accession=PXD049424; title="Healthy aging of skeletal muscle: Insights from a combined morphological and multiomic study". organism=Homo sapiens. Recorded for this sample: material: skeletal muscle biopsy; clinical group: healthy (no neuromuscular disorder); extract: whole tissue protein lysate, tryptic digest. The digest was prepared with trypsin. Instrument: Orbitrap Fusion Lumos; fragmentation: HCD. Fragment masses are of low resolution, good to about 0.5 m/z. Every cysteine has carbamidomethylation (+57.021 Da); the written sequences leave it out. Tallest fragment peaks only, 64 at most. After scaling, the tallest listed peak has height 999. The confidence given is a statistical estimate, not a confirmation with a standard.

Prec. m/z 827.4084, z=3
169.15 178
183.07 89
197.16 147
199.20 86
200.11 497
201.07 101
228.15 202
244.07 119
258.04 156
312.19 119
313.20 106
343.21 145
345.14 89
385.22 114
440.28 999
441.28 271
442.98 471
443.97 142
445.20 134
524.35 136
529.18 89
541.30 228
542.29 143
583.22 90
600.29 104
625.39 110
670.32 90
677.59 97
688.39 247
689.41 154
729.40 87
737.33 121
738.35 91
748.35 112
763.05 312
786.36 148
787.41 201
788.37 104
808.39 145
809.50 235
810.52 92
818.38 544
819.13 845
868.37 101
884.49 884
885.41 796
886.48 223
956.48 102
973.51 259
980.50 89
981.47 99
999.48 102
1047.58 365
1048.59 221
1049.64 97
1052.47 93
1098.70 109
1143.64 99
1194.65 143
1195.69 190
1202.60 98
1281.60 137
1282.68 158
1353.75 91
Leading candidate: NIDGEAWVANESFYPVFTPPVK
Match confidence: 99%
Formula: C117H166N26O34 | Calculated mass: 2479.2060 Da | Bonds covered: 14 of 21 | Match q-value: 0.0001 | Protein match: AMP deaminase 1 (AMPD1, P23109) | Residues: 168-189 | Taxon: Homo sapiens | Observed mass: 2479.203 Da | Residues the ladder does not order: N1-I2, D3-E5, V8-A9, N10-E11, P20-K22
Peak assignments: 343.21: y3, 440.28: y4, 541.30: y5, 688.39: y6, 787.41: y7, 884.49: y8, 442.98: y8(2+), 1047.58: y9, 1194.65: y10, 1281.60: y11, 763.05: y13(2+), 228.15: b2, 529.18: b5, 600.29: b6, 786.36: b7, 956.48: b9, 583.22: b6-NH3, 868.37: b8-NH3, 1052.47: b10-H2O, 200.11: a2, 524.35: y9(2+) or y5-NH3, 441.28: y4 iso1, 788.37: y7 iso1, 1048.59: y9 iso1